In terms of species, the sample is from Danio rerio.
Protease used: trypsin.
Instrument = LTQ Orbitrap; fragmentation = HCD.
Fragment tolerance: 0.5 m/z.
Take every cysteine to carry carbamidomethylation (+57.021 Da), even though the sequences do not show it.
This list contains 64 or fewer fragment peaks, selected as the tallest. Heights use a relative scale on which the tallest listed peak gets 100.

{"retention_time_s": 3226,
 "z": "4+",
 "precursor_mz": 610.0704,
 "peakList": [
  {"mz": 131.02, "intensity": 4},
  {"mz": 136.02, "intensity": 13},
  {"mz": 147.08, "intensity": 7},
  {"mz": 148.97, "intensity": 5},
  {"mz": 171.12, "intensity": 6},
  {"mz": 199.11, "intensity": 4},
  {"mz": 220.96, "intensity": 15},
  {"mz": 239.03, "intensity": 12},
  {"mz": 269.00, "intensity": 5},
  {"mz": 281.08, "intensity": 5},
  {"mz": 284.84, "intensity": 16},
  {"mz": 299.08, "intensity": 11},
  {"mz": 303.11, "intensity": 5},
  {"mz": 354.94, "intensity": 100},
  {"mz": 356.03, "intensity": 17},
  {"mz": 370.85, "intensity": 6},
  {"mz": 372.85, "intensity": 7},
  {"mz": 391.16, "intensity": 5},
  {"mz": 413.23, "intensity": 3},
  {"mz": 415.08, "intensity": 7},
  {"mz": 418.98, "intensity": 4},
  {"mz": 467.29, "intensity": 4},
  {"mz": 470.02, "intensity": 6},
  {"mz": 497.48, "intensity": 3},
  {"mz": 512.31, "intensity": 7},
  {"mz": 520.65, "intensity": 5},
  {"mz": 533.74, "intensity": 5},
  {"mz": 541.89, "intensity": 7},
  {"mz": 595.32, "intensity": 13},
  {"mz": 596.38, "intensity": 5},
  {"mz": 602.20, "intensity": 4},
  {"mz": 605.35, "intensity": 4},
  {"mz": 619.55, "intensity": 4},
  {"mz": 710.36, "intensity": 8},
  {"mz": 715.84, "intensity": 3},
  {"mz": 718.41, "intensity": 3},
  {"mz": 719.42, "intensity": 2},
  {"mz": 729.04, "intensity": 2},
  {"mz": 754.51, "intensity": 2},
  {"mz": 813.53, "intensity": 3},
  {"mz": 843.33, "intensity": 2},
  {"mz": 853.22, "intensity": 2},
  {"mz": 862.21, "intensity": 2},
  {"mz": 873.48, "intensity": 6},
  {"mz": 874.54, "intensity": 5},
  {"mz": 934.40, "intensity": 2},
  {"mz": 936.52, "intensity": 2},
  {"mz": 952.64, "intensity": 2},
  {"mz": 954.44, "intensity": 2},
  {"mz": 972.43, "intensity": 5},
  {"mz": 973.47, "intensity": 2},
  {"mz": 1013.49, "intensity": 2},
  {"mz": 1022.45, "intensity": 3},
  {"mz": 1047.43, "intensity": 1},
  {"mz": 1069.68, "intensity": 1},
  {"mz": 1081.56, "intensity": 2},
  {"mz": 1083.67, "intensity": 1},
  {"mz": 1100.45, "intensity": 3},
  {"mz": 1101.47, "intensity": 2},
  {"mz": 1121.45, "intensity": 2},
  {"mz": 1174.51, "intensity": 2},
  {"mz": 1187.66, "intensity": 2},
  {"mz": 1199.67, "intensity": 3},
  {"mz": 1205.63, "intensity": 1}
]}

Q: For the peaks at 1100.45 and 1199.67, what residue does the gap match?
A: That is a gap of 99.22, so it matches valine (V) (residue mass 99.07).

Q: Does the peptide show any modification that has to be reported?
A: No.

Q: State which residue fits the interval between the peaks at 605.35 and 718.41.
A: The spacing of 113.06 matches leucine or isoleucine (L/I), whose residue mass is 113.08.

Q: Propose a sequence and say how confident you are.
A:
  VVSYRIPHNATVQVYDYREK, probability 0.99

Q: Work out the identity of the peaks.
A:
  147.08 y1
  595.32 y4
  710.36 y5
  873.48 y6
  972.43 y7
  1100.45 y8
  1199.67 y9
  199.11 b2
  605.35 b5
  718.41 b6
  952.64 b8
  171.12 a2
  136.02 imm(Y)
  596.38 y4 iso1
  973.47 y7 iso1
  1101.47 y8 iso1

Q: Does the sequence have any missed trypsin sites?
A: The chain stayed uncut after R5 and R18, which makes 2.